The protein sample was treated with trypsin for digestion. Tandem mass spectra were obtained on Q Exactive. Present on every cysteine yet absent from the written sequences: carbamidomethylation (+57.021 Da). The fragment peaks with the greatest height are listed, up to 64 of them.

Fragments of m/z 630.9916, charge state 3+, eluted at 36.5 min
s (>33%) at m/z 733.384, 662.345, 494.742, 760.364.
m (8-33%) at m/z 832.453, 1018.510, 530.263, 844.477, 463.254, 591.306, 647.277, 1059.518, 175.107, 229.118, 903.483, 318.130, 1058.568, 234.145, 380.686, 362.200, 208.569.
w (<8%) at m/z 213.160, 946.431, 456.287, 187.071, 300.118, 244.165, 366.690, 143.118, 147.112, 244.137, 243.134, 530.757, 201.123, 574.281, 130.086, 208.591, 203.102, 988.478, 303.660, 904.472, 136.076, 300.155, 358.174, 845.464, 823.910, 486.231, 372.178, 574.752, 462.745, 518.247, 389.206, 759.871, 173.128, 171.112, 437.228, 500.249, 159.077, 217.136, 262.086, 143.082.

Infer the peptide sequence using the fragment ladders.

The uncharged mass of the precursor at m/z 630.9916 (3+) is 1889.953 Da.

The y series is read from the C-terminus and starts from water plus a proton (19.018):
y1 147.112: +128.094 = K
y2 234.145: +87.033 = S
y? 362.200: +128.055 = possibly Q, or A + G
y? 463.254: +101.054 = T
y? 591.306: +128.052 = Q
y? 662.345: +71.039 = A
y? 733.384: +71.039 = A
y? 832.453: +99.069 = V
y? 903.483: +71.030 = A
y? 1018.510: +115.027 = D
From: last y ion; to: whole peptide (MH+); difference: 872.45 = a gap that this step does not resolve

Reading from the N-terminal end, the b series starts at a proton (1.007):
b2 262.086: +261.079 = possibly C(+57.02) + T, or M(+15.99) + N
b4 518.247: +256.161 = possibly K + Q
b5 647.277: +129.030 = E
b6 760.364: +113.087 = L/I
b8 988.478: +228.114 = possibly D + L/I, or E + V
b9 1059.518: +71.040 = A

Between the cleavages of b 760.364 and y 1018.510, by the precursor mass: 113.09 = L/I

From these steps alone: [261.079][256.161]ELLDAVAAQT[128.055]SK. Leu and Ile weigh the same, so both are written L.

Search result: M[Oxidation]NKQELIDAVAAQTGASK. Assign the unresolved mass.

- M[Oxidation]N: calculated 261.078, observed 261.079
- KQ: calculated 256.154, observed 256.161
- GA: calculated 128.059, observed 128.055
Peptide mass: 1889.952 Da (calculated).

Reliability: secure, 99%
Labelled peaks:
- y1, 147.112
- y2, 234.145
- y4, 362.200
- y5, 463.254
- y6, 591.306
- y7, 662.345
- y8, 733.384
- y9, 832.453
- y10, 903.483
- y11, 1018.510
- b2, 262.086
- b4, 518.247
- b5, 647.277
- b6, 760.364
- b6++, 380.686
- b7++, 437.228
- b8, 988.478
- b8++, 494.742
- b9, 1059.518
- b9++, 530.263
- y1-NH3, 130.086
- y6-NH3, 574.281
- b6-NH3++, 372.178
- b8-NH3++, 486.231
- internal AA, 143.082
- internal AV-CO, 143.118
- internal TG, 159.077
- internal AV, 171.112
- internal DA, 187.071
- internal ID-CO, 201.123
- internal ID, 229.118
- internal EL, 243.134
- internal IDA, 300.155
- internal AQTG, 358.174
- internal NKQE, 500.249